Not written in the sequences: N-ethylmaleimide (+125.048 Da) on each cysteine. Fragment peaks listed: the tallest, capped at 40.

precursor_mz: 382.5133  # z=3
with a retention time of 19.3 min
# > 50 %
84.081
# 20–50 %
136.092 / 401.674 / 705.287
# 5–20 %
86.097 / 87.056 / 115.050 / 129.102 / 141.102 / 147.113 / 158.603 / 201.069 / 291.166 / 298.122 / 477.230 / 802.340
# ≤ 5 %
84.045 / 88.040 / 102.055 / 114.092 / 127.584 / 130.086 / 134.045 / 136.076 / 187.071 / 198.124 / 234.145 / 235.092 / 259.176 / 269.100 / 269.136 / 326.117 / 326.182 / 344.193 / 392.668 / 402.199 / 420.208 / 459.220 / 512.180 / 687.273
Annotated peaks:
mz,ion
84.045,imm E-18
84.081,imm K-17
102.055,imm E
129.102,y1-18
130.086,y1-17
147.113,y1
234.145,y2
291.166,y3
326.182,b2-18
344.193,b2
392.668,y7-18(2+)
401.674,y7(2+)
402.199,y4-18
420.208,y4
459.220,y5-18
477.230,y5
512.180,PCGE internal
687.273,y6-18
705.287,y6
802.340,y7
Putative IDs:
* K(gg)TPCGEGSK, probability 99%
PTMs: a diglycine remnant of ubiquitin on K1 | Molecular formula: C46H76N14O18S | Calculated mass: 1144.5183 Da | Precursor mass error: -0.2 ppm | Cleavages seen: 7 of 8 | From protein: Small ribosomal subunit protein uS10 (rps-20, Q8WQA8) | Position in protein: 66-74 | Protein's organism: Caenorhabditis elegans | Order not shown by the fragments: K1-T2

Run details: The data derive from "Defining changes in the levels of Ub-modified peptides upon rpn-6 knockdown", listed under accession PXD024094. The sample was taken from Caenorhabditis elegans. Sample conditions: material: whole worms; genotype: wild type; time: day 5 of adulthood; extract: diGly (K-ε-GG) peptide enrichment; treatment: rpn-6 RNAi. Protease: trypsin. Acquired on Q Exactive HF with HCD.